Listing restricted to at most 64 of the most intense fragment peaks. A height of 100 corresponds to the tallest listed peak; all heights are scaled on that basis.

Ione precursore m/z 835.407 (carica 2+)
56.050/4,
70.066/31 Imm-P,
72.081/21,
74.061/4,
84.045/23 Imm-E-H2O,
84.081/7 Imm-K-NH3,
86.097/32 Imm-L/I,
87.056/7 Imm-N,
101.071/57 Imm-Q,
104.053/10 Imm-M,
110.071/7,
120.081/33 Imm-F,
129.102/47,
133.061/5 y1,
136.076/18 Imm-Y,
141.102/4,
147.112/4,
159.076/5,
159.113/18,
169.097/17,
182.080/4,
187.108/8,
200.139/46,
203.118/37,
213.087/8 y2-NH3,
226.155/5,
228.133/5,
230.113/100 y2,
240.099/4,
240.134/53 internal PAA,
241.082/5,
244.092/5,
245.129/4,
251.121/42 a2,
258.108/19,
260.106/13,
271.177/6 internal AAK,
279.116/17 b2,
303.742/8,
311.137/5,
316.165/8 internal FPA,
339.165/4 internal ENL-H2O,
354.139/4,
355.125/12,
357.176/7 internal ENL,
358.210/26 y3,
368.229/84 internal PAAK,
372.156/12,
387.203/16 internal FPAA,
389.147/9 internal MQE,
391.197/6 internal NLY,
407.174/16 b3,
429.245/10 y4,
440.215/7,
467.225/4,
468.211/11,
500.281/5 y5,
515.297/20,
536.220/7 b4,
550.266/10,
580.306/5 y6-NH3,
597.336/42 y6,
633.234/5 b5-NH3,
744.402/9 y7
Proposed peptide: FMQENLYFPAAKPN (0.99)
Modifications: none; Theoretical neutral mass: 1668.7970 Da; Intensity explained: 65%; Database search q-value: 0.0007; Neutral mass: 1668.799 Da; Termini: one end was not made by the enzyme

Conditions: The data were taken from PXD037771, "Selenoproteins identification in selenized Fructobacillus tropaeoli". Origin (species): Fructobacillus tropaeoli. Proteins were proteolysed with trypsin. These are HCD spectra acquired on Q Exactive HF.